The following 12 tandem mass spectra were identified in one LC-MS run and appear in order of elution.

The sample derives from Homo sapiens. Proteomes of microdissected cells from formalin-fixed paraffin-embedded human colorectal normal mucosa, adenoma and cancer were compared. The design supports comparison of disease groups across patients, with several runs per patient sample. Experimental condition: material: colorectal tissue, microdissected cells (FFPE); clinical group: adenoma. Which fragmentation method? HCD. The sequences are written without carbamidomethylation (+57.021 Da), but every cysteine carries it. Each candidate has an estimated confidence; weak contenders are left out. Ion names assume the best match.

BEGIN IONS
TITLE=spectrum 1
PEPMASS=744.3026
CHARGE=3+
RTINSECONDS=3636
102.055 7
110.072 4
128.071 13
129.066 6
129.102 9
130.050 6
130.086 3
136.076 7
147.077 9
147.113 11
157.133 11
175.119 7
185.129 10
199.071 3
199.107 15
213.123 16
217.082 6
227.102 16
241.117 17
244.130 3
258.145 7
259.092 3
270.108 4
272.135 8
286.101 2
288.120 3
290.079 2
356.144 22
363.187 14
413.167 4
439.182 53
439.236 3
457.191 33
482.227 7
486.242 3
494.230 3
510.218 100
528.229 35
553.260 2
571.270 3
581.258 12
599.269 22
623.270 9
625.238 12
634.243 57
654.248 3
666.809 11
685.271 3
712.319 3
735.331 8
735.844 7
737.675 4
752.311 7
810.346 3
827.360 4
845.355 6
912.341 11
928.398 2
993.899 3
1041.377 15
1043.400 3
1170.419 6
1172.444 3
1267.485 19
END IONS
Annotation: 147.113 -> y1 +K; 363.187 -> y3 +SE; 494.230 -> y4 +M; 623.270 -> y5 +E; 752.311 -> y6 +E; 912.341 -> y7 +C; 1041.377 -> y8 +E; 1170.419 -> y9 +E; 1267.485 -> y10 +P; 634.243 -> y10++; 185.129 -> b2 +LA; 129.102 -> y1-H2O; 130.086 -> y1-NH3; 258.145 -> y2-H2O; 625.238 -> y10-H2O++; 845.355 -> b9-H2O; 157.133 -> a2; 356.144 -> internal PEE; 457.191 -> internal TPEE; 102.055 -> imm(E)
Candidate sequences:
#1 LASSENSSSTPEECEEMSEK (prob. 99%)
Modifications: only the fixed ones
Formula: C86H139N23O42S2
Monoisotopic mass: 2229.8889 Da
Intensity explained: 38%
Cleavages seen: 10 of 19

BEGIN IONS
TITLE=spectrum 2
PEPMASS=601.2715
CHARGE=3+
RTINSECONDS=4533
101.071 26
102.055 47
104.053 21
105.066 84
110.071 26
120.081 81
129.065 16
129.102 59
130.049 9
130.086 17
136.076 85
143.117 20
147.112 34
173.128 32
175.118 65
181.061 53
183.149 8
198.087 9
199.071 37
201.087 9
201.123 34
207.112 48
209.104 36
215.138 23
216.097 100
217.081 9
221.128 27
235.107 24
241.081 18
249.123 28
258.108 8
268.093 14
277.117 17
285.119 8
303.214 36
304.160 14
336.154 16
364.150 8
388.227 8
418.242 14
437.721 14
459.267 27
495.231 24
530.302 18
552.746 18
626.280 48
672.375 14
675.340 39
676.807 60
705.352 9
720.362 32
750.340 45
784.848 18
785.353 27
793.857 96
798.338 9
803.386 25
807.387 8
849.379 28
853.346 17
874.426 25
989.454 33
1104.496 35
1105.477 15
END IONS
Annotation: 147.112 -> y1 +K; 303.214 -> y2 +R; 418.242 -> y3 +D; 675.340 -> y5 +QE; 803.386 -> y6 +Q; 874.426 -> y7 +A; 437.721 -> y7++; 989.454 -> y8 +D; 495.231 -> y8++; 1104.496 -> y9 +D; 552.746 -> y9++; 626.280 -> y10++ +F; 676.807 -> y11++ +T; 750.340 -> y12++ +F; 793.857 -> y13++ +S; 216.097 -> b2 +SQ; 129.102 -> y1-H2O; 130.086 -> y1-NH3; 784.848 -> y13-H2O++; 785.353 -> y13-NH3++; 849.379 -> y14-NH3++; 198.087 -> b2-H2O; 199.071 -> b2-NH3; 285.119 -> b3-H2O; 207.112 -> internal SF-CO; 221.128 -> internal FT-CO; 235.107 -> internal SF; 249.123 -> internal FT; 258.108 -> internal QE; 336.154 -> internal SFT; 364.150 -> internal TFD; 101.071 -> imm(Q); 102.055 -> imm(E); 120.081 -> imm(F)
Candidate sequences:
#1 SQSFTFDDAQQEDRK (prob. 99%)
Modifications: none
Formula: C75H112N22O30
Monoisotopic mass: 1800.7915 Da
Intensity explained: 61%
Cleavages seen: 12 of 14

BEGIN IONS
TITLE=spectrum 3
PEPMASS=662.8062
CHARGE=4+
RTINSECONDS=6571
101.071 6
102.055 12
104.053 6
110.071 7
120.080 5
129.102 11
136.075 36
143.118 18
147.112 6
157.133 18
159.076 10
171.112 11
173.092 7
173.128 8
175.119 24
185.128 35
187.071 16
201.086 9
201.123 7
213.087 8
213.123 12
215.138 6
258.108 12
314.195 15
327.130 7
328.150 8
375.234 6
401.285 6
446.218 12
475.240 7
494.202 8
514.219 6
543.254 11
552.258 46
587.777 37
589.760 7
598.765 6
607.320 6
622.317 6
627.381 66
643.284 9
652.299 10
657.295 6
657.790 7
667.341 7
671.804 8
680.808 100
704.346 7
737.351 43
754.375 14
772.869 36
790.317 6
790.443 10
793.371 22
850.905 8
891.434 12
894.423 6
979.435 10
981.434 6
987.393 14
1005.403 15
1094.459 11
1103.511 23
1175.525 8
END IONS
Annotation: 175.119 -> y1 +R; 375.234 -> y3 +SL; 667.341 -> y5 +YE; 754.375 -> y6 +S; 891.434 -> y7 +H; 446.218 -> y7++; 1103.511 -> y9 +PD; 552.258 -> y9++; 587.777 -> y10++ +A; 652.299 -> y11++ +E; 680.808 -> y12++ +G; 737.351 -> y13++ +L; 772.869 -> y14++ +A; 850.905 -> y16++ +GV; 894.423 -> y17++ +S; 159.076 -> b2 +TG; 790.317 -> b8; 1005.403 -> b11 +ASG; 1175.525 -> b13 +VA; 543.254 -> y9-H2O++; 643.284 -> y11-H2O++; 671.804 -> y12-H2O++; 514.219 -> b6-H2O; 987.393 -> b11-H2O; 143.118 -> internal VA-CO; 157.133 -> internal AL-CO; 171.112 -> internal VA; 173.092 -> internal EA-CO; 173.128 -> internal SL-CO; 185.128 -> internal AL; 187.071 -> internal GE; 201.086 -> internal EA; 201.123 -> internal SL; 213.087 -> internal PD; 258.108 -> internal QE; 101.071 -> imm(Q); 102.055 -> imm(E); 110.071 -> imm(H); 136.075 -> imm(Y)
Candidate sequences:
#1 TGSSAQEEASGVALGEAPDHSYESLR (prob. 99%)
Modifications: none
Formula: C109H170N32O45
Monoisotopic mass: 2647.1998 Da
Intensity explained: 72%
Cleavages seen: 16 of 25

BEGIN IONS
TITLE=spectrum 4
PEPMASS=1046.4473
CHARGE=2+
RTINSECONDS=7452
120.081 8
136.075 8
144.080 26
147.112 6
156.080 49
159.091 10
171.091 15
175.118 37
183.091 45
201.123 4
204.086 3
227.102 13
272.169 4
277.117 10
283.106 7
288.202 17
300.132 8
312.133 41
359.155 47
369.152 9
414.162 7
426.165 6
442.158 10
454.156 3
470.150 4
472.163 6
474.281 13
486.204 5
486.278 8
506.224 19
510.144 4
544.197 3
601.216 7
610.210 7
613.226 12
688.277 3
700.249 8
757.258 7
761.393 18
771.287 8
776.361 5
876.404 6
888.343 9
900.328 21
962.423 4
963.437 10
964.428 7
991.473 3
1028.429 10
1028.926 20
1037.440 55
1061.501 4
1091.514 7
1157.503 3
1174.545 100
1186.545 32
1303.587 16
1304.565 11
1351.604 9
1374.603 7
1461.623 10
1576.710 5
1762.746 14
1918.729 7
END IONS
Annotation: 175.118 -> y1 +R; 288.202 -> y2 +I; 474.281 -> y3 +W; 761.393 -> y6 +SAE; 1174.545 -> y10; 1303.587 -> y11 +E; 1762.746 -> y16; 312.133 -> b2-H2O; 369.152 -> b3-H2O; 613.226 -> b5-H2O; 700.249 -> b6-H2O; 771.287 -> b7-H2O; 900.328 -> b8-H2O; 1037.440 -> parent-H2O++; 227.102 -> internal EP; 414.162 -> internal PNSD; 159.091 -> imm(W)
Candidate sequences:
#1 [+42.0106]-WTGEDSAEPNSDSAEWIR (prob. 99%)
Modifications: acetylation on the N-terminus
Formula: C89H126N24O35
Monoisotopic mass: 2090.8817 Da
Intensity explained: 44%
Cleavages seen: 7 of 17

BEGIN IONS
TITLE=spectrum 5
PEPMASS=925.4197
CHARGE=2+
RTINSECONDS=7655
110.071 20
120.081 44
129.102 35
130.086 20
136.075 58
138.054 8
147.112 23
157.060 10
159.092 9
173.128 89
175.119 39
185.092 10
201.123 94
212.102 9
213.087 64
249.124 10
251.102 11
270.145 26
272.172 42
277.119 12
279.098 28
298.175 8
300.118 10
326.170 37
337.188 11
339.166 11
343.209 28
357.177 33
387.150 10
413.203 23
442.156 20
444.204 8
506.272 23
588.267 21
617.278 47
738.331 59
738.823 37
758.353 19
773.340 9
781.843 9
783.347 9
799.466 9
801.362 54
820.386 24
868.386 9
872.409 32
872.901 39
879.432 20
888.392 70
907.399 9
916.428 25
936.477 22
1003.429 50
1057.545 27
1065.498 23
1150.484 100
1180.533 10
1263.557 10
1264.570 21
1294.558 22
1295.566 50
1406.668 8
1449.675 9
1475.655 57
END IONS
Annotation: 147.112 -> y1 +K; 617.278 -> y5; 801.362 -> y7 +PS; 888.392 -> y8 +S; 1003.429 -> y9 +D; 1150.484 -> y10 +F; 1263.557 -> y11 +I; 1475.655 -> y13 +PD; 738.331 -> y13++; 781.843 -> y14++ +S; 201.123 -> b2 +SL; 129.102 -> y1-H2O; 130.086 -> y1-NH3; 783.347 -> y7-H2O; 773.340 -> y14-NH3++; 872.901 -> y16-H2O++; 270.145 -> b3-H2O; 357.177 -> b4-H2O; 173.128 -> a2; 916.428 -> parent-H2O++; 185.092 -> internal SP; 213.087 -> internal PD; 300.118 -> internal SPD; 326.170 -> internal PDI; 387.150 -> internal SSPD; 413.203 -> internal SPDI; 588.267 -> internal PDIFD; 120.081 -> imm(F)
Candidate sequences:
#1 SLSSPDIFDSPSPEEDK (prob. 99%)
Modifications: none
Formula: C79H120N18O33
Monoisotopic mass: 1848.8265 Da
Intensity explained: 60%
Cleavages seen: 10 of 16

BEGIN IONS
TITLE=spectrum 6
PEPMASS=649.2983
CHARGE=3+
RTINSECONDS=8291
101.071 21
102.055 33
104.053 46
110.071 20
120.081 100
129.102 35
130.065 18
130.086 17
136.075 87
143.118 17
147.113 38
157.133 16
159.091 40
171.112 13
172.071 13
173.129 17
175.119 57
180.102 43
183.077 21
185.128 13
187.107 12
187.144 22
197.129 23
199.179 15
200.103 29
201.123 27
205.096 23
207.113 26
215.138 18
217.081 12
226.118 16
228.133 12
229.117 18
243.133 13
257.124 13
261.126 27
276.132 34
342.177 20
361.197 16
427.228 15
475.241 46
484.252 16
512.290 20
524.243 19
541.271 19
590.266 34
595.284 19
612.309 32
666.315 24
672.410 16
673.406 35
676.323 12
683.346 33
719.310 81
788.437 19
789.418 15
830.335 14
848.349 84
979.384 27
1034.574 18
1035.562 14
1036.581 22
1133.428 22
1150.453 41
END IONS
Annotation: 175.119 -> y1 +R; 361.197 -> y2 +W; 475.241 -> y3 +N; 590.266 -> y4 +D; 719.310 -> y5 +E; 848.349 -> y6 +E; 979.384 -> y7 +M; 1150.453 -> y9 +GN; 200.103 -> b2 +AQ; 257.124 -> b3 +G; 427.228 -> b5 +GI; 541.271 -> b6 +N; 612.309 -> b7 +A; 683.346 -> b8 +A; 830.335 -> y6-H2O; 1133.428 -> y9-NH3; 183.077 -> b2-NH3; 524.243 -> b6-NH3; 595.284 -> b7-NH3; 666.315 -> b8-NH3; 143.118 -> internal GI-CO; 157.133 -> internal AL-CO; 171.112 -> internal GI; 172.071 -> internal GN; 185.128 -> internal AL; 228.133 -> internal IN; 342.177 -> internal GGIN; 101.071 -> imm(Q); 102.055 -> imm(E); 104.053 -> imm(M); 159.091 -> imm(W)
Candidate sequences:
#1 AQGGINAALGNMEEDNWR (prob. 99%)
Modifications: none
Formula: C80H124N26O29S
Monoisotopic mass: 1944.8748 Da
Intensity explained: 51%
Cleavages seen: 14 of 17

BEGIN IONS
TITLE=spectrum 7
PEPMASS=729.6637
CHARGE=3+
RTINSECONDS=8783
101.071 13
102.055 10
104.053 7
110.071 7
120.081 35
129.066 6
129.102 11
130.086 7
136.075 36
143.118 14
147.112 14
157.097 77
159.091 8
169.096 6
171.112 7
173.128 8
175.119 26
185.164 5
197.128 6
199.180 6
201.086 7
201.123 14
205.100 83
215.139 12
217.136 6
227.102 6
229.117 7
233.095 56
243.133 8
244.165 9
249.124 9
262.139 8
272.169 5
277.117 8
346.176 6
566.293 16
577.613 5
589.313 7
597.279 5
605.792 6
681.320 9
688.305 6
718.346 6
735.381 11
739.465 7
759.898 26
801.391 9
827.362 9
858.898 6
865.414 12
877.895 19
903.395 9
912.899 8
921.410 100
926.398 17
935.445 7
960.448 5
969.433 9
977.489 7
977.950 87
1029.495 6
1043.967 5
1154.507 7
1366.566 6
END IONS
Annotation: 175.119 -> y1 +R; 566.293 -> y4 +EYV; 681.320 -> y5 +D; 926.398 -> y7 +NM; 1154.507 -> y9 +ID; 827.362 -> y13++; 877.895 -> y14++ +T; 921.410 -> y15++ +S; 977.950 -> y16++ +I; 233.095 -> b2 +TM; 346.176 -> b3 +I; 912.899 -> y15-NH3++; 969.433 -> y16-NH3++; 205.100 -> a2; 173.128 -> internal IS-CO; 201.123 -> internal IS; 229.117 -> internal DI; 102.055 -> imm(E); 104.053 -> imm(M); 136.075 -> imm(Y)
Candidate sequences:
#1 TMISTMRPDIDNMDEYVR (prob. 99%)
Modifications: none
Formula: C90H147N25O32S3
Monoisotopic mass: 2185.9806 Da
Intensity explained: 54%
Cleavages seen: 9 of 17

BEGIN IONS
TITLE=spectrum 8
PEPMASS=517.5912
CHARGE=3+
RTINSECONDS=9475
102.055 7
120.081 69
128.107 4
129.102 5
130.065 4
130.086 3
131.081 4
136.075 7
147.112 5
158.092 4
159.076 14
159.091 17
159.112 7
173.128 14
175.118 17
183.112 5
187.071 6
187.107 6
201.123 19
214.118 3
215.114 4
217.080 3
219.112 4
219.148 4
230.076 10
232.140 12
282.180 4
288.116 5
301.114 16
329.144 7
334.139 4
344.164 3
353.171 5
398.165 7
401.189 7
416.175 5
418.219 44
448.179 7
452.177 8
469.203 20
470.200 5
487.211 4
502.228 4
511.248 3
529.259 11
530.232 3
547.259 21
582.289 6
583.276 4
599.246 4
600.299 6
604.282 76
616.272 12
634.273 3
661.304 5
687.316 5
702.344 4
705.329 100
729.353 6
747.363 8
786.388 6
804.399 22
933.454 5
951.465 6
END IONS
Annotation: 175.118 -> y1 +R; 232.140 -> y2 +G; 418.219 -> y3 +W; 547.259 -> y4 +E; 604.282 -> y5 +G; 705.329 -> y6 +T; 353.171 -> y6++; 804.399 -> y7 +V; 951.465 -> y8 +F; 201.123 -> b2 +LS; 529.259 -> b5 +VND; 600.299 -> b6 +A; 747.363 -> b7 +F; 158.092 -> y1-NH3; 215.114 -> y2-NH3; 401.189 -> y3-NH3; 530.232 -> y4-NH3; 687.316 -> y6-H2O; 344.164 -> y6-H2O++; 786.388 -> y7-H2O; 933.454 -> y8-H2O; 183.112 -> b2-H2O; 282.180 -> b3-H2O; 511.248 -> b5-H2O; 582.289 -> b6-H2O; 583.276 -> b6-NH3; 729.353 -> b7-H2O; 173.128 -> a2; 131.081 -> internal TG-CO; 159.076 -> internal TG; 159.112 -> internal SV-CO; 187.071 -> internal DA; 187.107 -> internal SV; 214.118 -> internal VN; 219.112 -> internal AF; 230.076 -> internal ND; 288.116 -> internal TGE; 301.114 -> internal NDA; 329.144 -> internal VND; 334.139 -> internal DAF; 416.175 -> internal SVND; 448.179 -> internal NDAF; 102.055 -> imm(E); 120.081 -> imm(F); 159.091 -> imm(W)
Candidate sequences:
#1 LSVNDAFVTGEWGR (prob. 99%)
Modifications: none
Formula: C69H103N19O22
Monoisotopic mass: 1549.7525 Da
Intensity explained: 85%
Cleavages seen: 10 of 13

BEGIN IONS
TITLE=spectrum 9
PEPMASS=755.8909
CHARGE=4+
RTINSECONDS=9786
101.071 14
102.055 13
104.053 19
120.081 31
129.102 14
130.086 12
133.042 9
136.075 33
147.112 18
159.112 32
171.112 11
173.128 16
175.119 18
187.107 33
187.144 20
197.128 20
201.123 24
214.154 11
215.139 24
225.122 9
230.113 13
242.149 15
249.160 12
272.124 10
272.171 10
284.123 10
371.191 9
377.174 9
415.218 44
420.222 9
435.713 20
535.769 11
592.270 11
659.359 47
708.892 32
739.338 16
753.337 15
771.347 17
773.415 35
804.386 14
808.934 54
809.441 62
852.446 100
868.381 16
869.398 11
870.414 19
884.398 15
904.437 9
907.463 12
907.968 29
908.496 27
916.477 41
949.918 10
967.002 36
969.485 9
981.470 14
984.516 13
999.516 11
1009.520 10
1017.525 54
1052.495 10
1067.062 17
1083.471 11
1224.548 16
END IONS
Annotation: 175.119 -> y1 +R; 659.359 -> y12++; 708.892 -> y13++ +V; 773.415 -> y14++ +E; 808.934 -> y15++ +A; 852.446 -> y16++ +S; 916.477 -> y17++ +Q; 967.002 -> y18++ +T; 1017.525 -> y19++ +T; 1067.062 -> y20++ +V; 242.149 -> b2 +QI; 371.191 -> b3 +E; 907.463 -> y17-H2O++; 907.968 -> y17-NH3++; 225.122 -> b2-NH3; 771.347 -> b7-H2O; 870.414 -> b8-H2O; 969.485 -> b9-H2O; 101.071 -> a1; 214.154 -> a2; 173.128 -> internal TV-CO; 187.144 -> internal TL-CO; 197.128 -> internal TL-H2O; 201.123 -> internal TV; 215.139 -> internal TL; 230.113 -> internal TQ; 272.124 -> internal AAE; 102.055 -> imm(E); 809.441 -> y15++ isotope
Candidate sequences:
#1 QIEESTTVVTTQSAEVGAAETTLTELRR (prob. 90%)
Modifications: none
Formula: C125H214N36O50
Monoisotopic mass: 3019.5310 Da
Intensity explained: 58%
Cleavages seen: 12 of 27

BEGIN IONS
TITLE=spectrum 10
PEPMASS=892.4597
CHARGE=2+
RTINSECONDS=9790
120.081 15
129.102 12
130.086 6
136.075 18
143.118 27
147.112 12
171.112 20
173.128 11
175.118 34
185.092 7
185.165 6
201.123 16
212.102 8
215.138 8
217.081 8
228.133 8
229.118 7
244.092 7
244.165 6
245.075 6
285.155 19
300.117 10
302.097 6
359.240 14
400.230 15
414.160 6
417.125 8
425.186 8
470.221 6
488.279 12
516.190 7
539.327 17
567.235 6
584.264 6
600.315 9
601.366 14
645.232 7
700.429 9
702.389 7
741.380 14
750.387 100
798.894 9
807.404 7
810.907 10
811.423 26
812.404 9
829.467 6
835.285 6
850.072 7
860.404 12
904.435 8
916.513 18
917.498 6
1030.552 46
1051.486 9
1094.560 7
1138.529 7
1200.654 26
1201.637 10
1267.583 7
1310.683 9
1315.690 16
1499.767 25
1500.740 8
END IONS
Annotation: 175.118 -> y1 +R; 359.240 -> y3 +AI; 488.279 -> y4 +E; 601.366 -> y5 +L; 700.429 -> y6 +V; 916.513 -> y8 +SE; 1030.552 -> y9 +N; 1200.654 -> y11 +GI; 1315.690 -> y12 +D; 1499.767 -> y14 +PS; 750.387 -> y14++; 807.404 -> y15++ +N; 171.112 -> b2 +GI; 285.155 -> b3 +N; 584.264 -> b6 +PSD; 741.380 -> y14-H2O++; 798.894 -> y15-NH3++; 567.235 -> b6-NH3; 143.118 -> a2; 185.092 -> internal PS; 201.123 -> internal EV-CO; 212.102 -> internal NP; 217.081 -> internal SE; 228.133 -> internal IN; 229.118 -> internal EV; 300.117 -> internal PSD; 414.160 -> internal NPSD; 470.221 -> internal PSDGI
Candidate sequences:
#1 GINPSDGINSEVLEAIR (prob. 99%)
Modifications: none
Formula: C75H126N22O28
Monoisotopic mass: 1782.9112 Da
Intensity explained: 59%
Cleavages seen: 11 of 16

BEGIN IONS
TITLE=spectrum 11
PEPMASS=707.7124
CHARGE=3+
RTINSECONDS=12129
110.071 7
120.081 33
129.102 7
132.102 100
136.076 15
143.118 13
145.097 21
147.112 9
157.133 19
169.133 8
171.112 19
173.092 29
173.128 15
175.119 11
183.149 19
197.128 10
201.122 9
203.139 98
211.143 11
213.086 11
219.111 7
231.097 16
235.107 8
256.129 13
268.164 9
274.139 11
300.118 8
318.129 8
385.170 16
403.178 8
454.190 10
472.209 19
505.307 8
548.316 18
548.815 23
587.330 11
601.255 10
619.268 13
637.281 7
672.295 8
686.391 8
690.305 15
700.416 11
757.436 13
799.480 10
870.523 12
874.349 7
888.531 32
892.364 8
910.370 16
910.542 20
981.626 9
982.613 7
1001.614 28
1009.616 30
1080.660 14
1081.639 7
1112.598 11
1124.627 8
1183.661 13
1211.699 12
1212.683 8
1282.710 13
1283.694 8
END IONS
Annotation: 132.102 -> y1 +L; 203.139 -> y2 +A; 888.531 -> y8; 1001.614 -> y9 +L; 173.092 -> b2 +TA; 274.139 -> b3 +T; 403.178 -> b4 +E; 637.281 -> b6 +SF; 910.370 -> b9 +ASD; 256.129 -> b3-H2O; 385.170 -> b4-H2O; 619.268 -> b6-H2O; 690.305 -> b7-H2O; 892.364 -> b9-H2O; 145.097 -> a2; 143.118 -> internal VA-CO; 169.133 -> internal PV-CO; 171.112 -> internal VA; 183.149 -> internal PI-CO; 197.128 -> internal PV; 211.143 -> internal PI; 213.086 -> internal DP; 219.111 -> internal FA; 231.097 -> internal TE; 235.107 -> internal SF; 268.164 -> internal PVA; 300.118 -> internal SDP; 318.129 -> internal TES; 120.081 -> imm(F); 136.076 -> imm(Y)
Candidate sequences:
#1 TATESFASDPILYRPVAVAL (prob. 90%)
Modifications: none
Formula: C97H153N23O30
Monoisotopic mass: 2120.1154 Da
Intensity explained: 60%
Cleavages seen: 9 of 19

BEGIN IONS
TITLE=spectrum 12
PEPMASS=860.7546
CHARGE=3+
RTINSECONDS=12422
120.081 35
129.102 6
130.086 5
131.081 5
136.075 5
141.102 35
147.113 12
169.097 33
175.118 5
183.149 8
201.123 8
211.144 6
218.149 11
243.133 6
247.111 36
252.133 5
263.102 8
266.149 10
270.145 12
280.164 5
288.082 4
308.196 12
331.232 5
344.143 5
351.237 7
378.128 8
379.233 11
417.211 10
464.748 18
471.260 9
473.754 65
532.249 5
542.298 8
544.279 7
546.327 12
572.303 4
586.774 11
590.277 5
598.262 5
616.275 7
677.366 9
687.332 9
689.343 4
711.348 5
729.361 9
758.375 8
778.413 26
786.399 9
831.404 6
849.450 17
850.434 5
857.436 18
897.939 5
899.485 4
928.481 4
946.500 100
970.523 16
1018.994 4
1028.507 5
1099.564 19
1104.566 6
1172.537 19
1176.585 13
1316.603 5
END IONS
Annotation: 147.113 -> y1 +K; 218.149 -> y2 +A; 331.232 -> y3 +I; 546.327 -> y5 +SQ; 677.366 -> y6 +M; 778.413 -> y7 +T; 849.450 -> y8 +A; 946.500 -> y9 +P; 473.754 -> y9++; 1104.566 -> y11 +GT; 169.097 -> b2 +AP; 266.149 -> b3 +P; 379.233 -> b4 +I; 542.298 -> b5 +Y; 758.375 -> b7 +TD; 857.436 -> b8 +V; 970.523 -> b9 +L; 1099.564 -> b10 +E; 129.102 -> y1-H2O; 130.086 -> y1-NH3; 201.123 -> y2-NH3; 928.481 -> y9-H2O; 464.748 -> y9-H2O++; 544.279 -> y11-NH3++; 1316.603 -> y13-H2O; 141.102 -> a2; 351.237 -> a4; 183.149 -> internal PI-CO; 211.144 -> internal PI; 243.133 -> internal LE; 252.133 -> internal TPA-H2O; 263.102 -> internal FD; 270.145 -> internal TPA; 288.082 -> internal DDG; 308.196 -> internal PPI; 378.128 -> internal FDD; 471.260 -> internal PPIY; 572.303 -> internal PPIYT; 590.277 -> internal PIYTD; 616.275 -> internal PATMSQ; 687.332 -> internal PPIYTD; 120.081 -> imm(F); 136.075 -> imm(Y)
Candidate sequences:
#1 APPIYTDVLEFDDGTPATMSQIAK (prob. 99%)
Modifications: none
Formula: C115H178N26O39S
Monoisotopic mass: 2579.2465 Da
Intensity explained: 78%
Cleavages seen: 17 of 23